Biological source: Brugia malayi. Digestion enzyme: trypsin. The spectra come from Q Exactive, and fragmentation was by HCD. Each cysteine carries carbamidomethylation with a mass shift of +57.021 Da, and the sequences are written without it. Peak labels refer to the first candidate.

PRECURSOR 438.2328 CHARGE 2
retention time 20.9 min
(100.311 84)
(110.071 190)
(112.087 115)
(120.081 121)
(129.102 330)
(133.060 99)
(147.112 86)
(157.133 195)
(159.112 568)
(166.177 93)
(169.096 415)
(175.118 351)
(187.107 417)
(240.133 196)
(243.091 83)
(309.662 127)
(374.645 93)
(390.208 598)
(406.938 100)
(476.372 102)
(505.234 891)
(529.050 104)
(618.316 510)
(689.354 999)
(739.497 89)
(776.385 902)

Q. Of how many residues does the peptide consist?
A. Residues: 8.

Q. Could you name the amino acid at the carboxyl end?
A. Arginine, written R.

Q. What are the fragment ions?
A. y1 = 175.118; y3 = 390.208; y4 = 505.234; y5 = 618.316; y5++ = 309.662; y6 = 689.354; y7 = 776.385; b2 = 187.107; b2-H2O = 169.096; b3-H2O = 240.133; a2 = 159.112; imm. R-NH3 = 112.087

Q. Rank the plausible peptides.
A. VSAIDQSR
Estimated confidence: very strong, 99%
Not ruled out: none in contention

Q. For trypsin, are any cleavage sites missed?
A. Zero.

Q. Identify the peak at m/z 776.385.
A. m/z 776.385 is y7: the last 7 residues (SAIDQSR), charge 1+.

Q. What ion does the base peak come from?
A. Ion y6 is the peak at m/z 689.354: the last 6 residues (AIDQSR), charge 1+.

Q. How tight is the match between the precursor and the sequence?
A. theoretical_mz=438.2327; error=+0.2 ppm.